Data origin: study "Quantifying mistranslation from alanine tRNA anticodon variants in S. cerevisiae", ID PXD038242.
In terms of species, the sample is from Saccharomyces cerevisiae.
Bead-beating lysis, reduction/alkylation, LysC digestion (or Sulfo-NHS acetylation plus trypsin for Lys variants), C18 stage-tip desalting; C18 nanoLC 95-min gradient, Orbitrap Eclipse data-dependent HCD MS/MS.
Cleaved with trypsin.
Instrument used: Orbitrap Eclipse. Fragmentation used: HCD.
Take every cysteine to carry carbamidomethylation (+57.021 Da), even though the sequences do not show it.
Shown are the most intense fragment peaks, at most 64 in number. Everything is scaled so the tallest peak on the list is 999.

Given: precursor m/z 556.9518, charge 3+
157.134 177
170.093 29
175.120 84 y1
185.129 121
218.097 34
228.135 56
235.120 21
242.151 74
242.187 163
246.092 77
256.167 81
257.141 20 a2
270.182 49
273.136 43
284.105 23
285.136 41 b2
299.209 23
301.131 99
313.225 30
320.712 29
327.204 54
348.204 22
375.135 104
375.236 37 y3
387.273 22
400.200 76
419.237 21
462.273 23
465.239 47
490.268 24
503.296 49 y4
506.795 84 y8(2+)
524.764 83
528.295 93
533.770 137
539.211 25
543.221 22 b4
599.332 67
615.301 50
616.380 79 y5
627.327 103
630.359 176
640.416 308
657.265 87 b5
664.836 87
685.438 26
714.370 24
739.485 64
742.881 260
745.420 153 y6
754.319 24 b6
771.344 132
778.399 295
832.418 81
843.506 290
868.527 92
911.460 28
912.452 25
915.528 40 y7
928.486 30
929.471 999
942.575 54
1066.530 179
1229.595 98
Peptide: HFEENPK(+42.01)ELQSLR, probability 0.90
Chemical formula: C73H113N21O24
Calculated mass: 1667.8267 Da
Mass error: +4.1 ppm
Explained intensity: 12%
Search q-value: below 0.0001
Measured neutral mass: 1667.834 Da